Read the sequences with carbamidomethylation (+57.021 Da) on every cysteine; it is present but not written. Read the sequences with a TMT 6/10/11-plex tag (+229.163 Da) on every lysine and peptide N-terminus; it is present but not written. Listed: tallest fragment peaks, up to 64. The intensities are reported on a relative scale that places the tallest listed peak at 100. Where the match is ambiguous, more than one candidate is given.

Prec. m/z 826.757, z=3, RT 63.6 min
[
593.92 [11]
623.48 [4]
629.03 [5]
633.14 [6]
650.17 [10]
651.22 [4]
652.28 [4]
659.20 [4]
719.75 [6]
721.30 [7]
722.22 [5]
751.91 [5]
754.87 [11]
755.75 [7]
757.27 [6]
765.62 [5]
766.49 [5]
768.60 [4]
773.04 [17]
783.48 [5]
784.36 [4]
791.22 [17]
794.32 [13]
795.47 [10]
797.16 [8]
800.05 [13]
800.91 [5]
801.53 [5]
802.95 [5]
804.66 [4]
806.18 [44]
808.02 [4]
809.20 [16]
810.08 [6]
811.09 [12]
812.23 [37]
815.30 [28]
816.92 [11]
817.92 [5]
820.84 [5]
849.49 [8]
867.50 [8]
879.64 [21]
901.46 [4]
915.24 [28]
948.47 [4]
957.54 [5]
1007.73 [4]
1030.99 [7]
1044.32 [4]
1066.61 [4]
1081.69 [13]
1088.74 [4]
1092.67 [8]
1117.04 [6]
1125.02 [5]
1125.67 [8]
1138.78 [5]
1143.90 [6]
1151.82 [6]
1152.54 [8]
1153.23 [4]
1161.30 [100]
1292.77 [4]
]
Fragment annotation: 650.17: y6, 849.49: y8, 1092.67: y11, 1292.77: y13, 806.18: y15^2, 957.54: y18^2, 1081.69: y20^2, 867.50: b6, 593.92: b8^2, 815.30: b13^2, 879.64: b14^2, 915.24: b15^2, 1088.74: b18^2, 651.22: y6 13C
Best candidate: STFSTNYRSLGSVQAPSYGAR (prob. 0.99)
Molecular formula: C105[13C]4H169N30[15N]O35 | Intensity explained: 30% | Bond coverage: 9 of 20 | Protein: Keratin, type I cytoskeletal 18 (KRT18, P05783) | Protein's organism: Homo sapiens

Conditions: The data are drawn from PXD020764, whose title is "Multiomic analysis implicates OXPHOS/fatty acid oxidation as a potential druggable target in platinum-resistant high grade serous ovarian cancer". Organism of origin: Homo sapiens. Experimental condition: material: cells; health: high grade serous ovarian cancer; extract: acetyl-lysine peptide enrichment (acetylome); multiplexed conditions: cell line pairs (platinum-sensitive and resistant), carboplatin 8 h, 24 h or vehicle, plus bridge channel. Protease for the digest: trypsin. Mass spectrometer: Orbitrap Fusion. Fragmentation method: CID. MS2 resolution: low (0.5 m/z tolerance).